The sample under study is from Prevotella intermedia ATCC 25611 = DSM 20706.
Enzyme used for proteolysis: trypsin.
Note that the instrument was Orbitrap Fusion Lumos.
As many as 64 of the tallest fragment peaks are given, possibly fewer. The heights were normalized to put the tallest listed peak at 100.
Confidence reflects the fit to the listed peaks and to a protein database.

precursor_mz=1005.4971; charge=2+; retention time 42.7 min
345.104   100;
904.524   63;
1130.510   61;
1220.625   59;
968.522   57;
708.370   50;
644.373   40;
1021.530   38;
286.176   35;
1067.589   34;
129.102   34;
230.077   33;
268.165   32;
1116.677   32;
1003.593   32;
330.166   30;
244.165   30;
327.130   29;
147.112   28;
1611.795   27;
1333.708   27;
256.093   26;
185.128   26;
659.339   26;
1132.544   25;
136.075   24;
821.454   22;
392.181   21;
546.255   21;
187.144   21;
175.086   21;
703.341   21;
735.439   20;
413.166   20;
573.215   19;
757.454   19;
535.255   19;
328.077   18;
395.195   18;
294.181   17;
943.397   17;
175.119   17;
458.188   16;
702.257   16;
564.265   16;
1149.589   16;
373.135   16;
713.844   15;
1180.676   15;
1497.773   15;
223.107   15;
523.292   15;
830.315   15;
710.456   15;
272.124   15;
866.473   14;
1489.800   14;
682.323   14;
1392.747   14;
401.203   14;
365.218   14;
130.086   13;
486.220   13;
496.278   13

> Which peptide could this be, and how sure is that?
DNDLDEQLVFLGQKM[Oxidation]TK, confident, 99%

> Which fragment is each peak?
345.104 [b3] | 904.524 [y8-CH4SO] | 968.522 [y8] | 708.370 [y6] | 644.373 [y6-CH4SO] | 1067.589 [y9] | 129.102 [y1-H2O] | 230.077 [b2] | 1116.677 [y10-CH4SO] | 1003.593 [y9-CH4SO] | 147.112 [y1] | 821.454 [y7] | 573.215 [b5] | 757.454 [y7-CH4SO] | 328.077 [b3-NH3] | 395.195 [y3] | 943.397 [b8] | 458.188 [b4] | 702.257 [b6] | 373.135 [int(DEQ)] | 1180.676 [y10] | 523.292 [y4] | 830.315 [b7] | 130.086 [y1-NH3] | 486.220 [int(LDEQ)]

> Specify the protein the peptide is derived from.
Uncharacterized protein (CTI18_03810, A0A2G8IAH0), residues 26 to 42 (not unique: other genes encoding it, 10).

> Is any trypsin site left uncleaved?
n = 1; after K14.

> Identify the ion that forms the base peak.
mz=345.104; ion=b3; description=the first 3 residues (DND), charge 1+

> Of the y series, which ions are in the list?
y1, y3, y4, y6, y7, y8, y9 and y10.